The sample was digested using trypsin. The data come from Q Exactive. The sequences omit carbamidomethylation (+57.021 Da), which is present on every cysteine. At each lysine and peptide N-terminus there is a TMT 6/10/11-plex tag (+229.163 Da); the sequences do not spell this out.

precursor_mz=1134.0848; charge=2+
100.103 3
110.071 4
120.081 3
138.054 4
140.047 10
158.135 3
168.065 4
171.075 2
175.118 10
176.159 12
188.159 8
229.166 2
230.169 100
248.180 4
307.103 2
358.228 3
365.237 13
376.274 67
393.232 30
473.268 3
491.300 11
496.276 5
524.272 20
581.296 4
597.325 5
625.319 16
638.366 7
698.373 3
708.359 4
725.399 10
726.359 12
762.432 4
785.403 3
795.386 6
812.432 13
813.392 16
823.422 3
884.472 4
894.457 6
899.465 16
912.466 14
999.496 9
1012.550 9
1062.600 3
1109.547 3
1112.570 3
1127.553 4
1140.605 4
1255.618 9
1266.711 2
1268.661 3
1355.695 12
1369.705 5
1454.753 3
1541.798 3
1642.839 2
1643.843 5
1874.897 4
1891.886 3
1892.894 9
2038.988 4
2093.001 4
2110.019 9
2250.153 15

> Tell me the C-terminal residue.
K = lysine.

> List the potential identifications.
YMTTSVSQQLSSSFDK, almost certain, 99%

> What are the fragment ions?
* 376.274 = y(1)
* 491.300 = y(2)
* 638.366 = y(3)
* 725.399 = y(4)
* 812.432 = y(5)
* 899.465 = y(6)
* 1012.550 = y(7)
* 1140.605 = y(8)
* 1268.661 = y(9)
* 1355.695 = y(10)
* 1454.753 = y(11)
* 1541.798 = y(12)
* 1642.839 = y(13)
* 393.232 = b(1)
* 524.272 = b(2)
* 625.319 = b(3)
* 726.359 = b(4)
* 813.392 = b(5)
* 912.466 = b(6)
* 999.496 = b(7)
* 1127.553 = b(8)
* 1255.618 = b(9)
* 1891.886 = b(15)
* 708.359 = b(4)-18
* 795.386 = b(5)-18
* 894.457 = b(6)-18
* 1109.547 = b(8)-18
* 365.237 = a(1)
* 496.276 = a(2)
* 597.325 = a(3)
* 698.373 = a(4)
* 785.403 = a(5)
* 884.472 = a(6)
* 120.081 = imm F
* 230.169 = tag ion

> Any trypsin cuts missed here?
No site was missed.

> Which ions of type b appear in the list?
b1, b2, b3, b4, b5, b6, b7, b8, b9 and b15.

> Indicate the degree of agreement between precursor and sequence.
The m/z should be 1134.0851 in theory, so the error is -0.3 ppm.